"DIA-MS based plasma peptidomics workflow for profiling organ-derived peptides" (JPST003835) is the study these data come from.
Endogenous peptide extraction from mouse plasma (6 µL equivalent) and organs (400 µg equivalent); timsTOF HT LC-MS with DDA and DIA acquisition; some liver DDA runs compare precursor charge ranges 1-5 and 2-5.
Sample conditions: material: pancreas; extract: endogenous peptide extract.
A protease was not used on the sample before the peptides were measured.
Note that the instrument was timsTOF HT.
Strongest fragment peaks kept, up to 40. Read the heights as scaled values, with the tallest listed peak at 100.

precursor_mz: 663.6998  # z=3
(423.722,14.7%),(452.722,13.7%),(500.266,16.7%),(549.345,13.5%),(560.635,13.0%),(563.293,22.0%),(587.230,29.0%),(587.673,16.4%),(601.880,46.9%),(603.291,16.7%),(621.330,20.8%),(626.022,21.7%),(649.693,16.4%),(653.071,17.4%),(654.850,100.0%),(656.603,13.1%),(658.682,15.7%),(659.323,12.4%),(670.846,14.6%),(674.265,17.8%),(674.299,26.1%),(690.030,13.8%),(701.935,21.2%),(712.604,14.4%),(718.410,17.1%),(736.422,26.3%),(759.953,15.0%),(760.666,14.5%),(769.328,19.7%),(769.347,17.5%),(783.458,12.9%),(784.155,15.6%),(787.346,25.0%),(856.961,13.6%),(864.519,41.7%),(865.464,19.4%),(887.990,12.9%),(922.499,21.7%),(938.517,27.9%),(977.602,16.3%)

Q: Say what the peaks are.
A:
736.422 → y6
864.519 → y7
977.602 → y8
601.880 → y10 2+
701.935 → y12 2+
587.673 → y15 3+
938.517 → y16 2+
626.022 → y16 3+
587.230 → b5
674.265 → b6
787.346 → b7
563.293 → b10 2+
718.410 → y6-H2O
769.328 → b7-H2O

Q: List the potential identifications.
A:
1) (+42.01)-ADDKDSLPKLKDLTFLK 0.99